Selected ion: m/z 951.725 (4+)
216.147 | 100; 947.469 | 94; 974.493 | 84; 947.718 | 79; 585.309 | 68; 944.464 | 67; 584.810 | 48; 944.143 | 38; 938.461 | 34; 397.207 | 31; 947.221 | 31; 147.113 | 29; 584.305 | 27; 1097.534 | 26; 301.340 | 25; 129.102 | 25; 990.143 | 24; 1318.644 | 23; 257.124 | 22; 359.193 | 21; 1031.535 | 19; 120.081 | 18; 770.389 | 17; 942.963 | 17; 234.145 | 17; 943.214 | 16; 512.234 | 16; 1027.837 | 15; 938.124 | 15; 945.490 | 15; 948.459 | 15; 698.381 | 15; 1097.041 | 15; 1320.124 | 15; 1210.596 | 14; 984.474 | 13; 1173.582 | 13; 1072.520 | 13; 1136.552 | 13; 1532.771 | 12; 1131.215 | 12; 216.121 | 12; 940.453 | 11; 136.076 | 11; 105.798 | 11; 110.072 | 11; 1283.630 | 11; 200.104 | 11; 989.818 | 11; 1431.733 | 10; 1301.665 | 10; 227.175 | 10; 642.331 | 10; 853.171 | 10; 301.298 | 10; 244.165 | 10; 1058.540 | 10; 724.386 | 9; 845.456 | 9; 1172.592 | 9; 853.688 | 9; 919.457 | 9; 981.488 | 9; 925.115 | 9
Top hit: LRELFEADPERFNNFSLNLNTN(+0.98)HGHILVDYSK, 0.55; alternatively LRELFEADPERFN(+0.98)NFSLNLNTNHGHILVDYSK, 0.15; alternatively LRELFEADPERFNN(+0.98)FSLNLNTNHGHILVDYSK, 0.15
The fragments leave the site open.
Precursor neutral mass: 3802.871 Da
Matched peaks, assuming the first: {"947.469": "prec-NH3^4", "974.493": "b_8", "947.718": "prec-NH3^4 13C", "585.309": "y_10^2 13C", "584.810": "y_10^2", "944.143": "y_24^3", "397.207": "y_3", "947.221": "prec-H2O^4", "147.113": "y_1", "1097.534": "b_18^2 13C", "129.102": "y_1-H2O", "990.143": "b_25^3 13C", "1318.644": "b_22^2", "120.081": "imm F", "234.145": "y_2", "512.234": "y_4", "1097.041": "b_18^2", "1210.596": "b_20^2", "1136.552": "b_29^3", "136.076": "imm Y", "110.072": "imm H", "1283.630": "y_11", "989.818": "b_25^3", "642.331": "y_11^2", "724.386": "y_6", "925.115": "b_23^3"}

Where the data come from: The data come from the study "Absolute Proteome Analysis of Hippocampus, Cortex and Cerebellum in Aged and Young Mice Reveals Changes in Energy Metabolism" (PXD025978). The sample was taken from Mus musculus. The digesting enzyme was trypsin. Recorded with HCD fragmentation (instrument: Q Exactive HF).